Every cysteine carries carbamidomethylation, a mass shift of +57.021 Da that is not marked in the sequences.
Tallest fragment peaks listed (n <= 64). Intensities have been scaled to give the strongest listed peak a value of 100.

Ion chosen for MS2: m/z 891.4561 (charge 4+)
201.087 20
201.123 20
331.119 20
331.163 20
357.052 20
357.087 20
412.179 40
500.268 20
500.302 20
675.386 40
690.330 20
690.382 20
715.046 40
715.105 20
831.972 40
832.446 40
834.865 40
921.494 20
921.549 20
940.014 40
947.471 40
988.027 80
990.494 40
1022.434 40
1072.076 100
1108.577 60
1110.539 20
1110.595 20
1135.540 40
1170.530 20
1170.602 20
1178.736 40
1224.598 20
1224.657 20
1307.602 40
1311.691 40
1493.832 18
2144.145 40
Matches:
1) TASSTLIGTDASSDLPAPSEAPSGLKPYLQMISTR: 0.60
Identified fragments: 1108.577 (y9) | 675.386 (y11++) | 1493.832 (y13) | 988.027 (y18++) | 1072.076 (y20++) | 715.046 (y20+++) | 832.446 (b9) | 947.471 (b10) | 1307.602 (b14)

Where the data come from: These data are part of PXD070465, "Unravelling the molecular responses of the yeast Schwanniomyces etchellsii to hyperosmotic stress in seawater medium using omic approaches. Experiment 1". Conditions of this sample: organism: Schwanniomyces etchellsii; strain: CECT 11406; material: yeast cells. Proteolysis was carried out with trypsin. The instrument in this experiment was TripleTOF 6600+.